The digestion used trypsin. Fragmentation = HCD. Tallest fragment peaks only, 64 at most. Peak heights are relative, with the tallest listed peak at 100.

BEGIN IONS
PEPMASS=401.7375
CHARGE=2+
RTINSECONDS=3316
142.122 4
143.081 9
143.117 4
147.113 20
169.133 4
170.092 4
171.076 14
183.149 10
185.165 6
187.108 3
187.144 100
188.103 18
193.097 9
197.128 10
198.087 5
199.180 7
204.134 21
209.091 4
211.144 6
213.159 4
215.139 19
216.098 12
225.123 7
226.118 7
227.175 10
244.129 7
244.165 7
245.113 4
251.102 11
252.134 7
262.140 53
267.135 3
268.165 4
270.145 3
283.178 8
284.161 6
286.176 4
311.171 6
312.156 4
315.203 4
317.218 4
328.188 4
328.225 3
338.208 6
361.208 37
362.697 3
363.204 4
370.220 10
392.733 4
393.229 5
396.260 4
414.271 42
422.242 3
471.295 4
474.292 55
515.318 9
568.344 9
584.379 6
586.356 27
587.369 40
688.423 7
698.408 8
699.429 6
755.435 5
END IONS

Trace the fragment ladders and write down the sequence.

The precursor is at m/z 401.7375, its charge is 2+, and its neutral mass is 801.460 Da.

In the y series, reading runs from the C-terminus and begins at water plus a proton (19.018):
y1 147.113: +128.095 = K
y2 262.140: +115.027 = D
y3 361.208: +99.068 = V
y4 474.292: +113.084 = L/I
y6 688.423: +214.131 = tentatively L/I + T, order unknown
Gap from the last y ion to MH+: 114.04 = N

What the steps support is N<gap 214.131>LVDK; they leave the rest open. L = Leu or Ile.

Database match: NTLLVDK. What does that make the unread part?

The gap of 214.131 is TL, calculated 214.132.
The whole peptide comes to 801.460 Da, against 801.460 measured.

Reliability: confident
Fragment assignments: y1 at 147.113 | a2 at 188.103 | b2-18 at 198.087 | b2 at 216.098 | y2-18 at 244.129 | y2-17 at 245.113 | y2 at 262.140 | b3-18 at 311.171 | b3-17 at 312.156 | internal LVD at 328.188 | internal TLL at 328.225 | y3 at 361.208 | prec-18^2 at 392.733 | y4 at 474.292 | y6 at 688.423
Apparently also in the isolation window: TLATPIGK/2 at m/z 400.75, with y2 at 204.134 | b2 at 215.139 | b3 at 286.176 | y3 at 317.218 | y4 at 414.271 | y5 at 515.318 | y6 at 586.356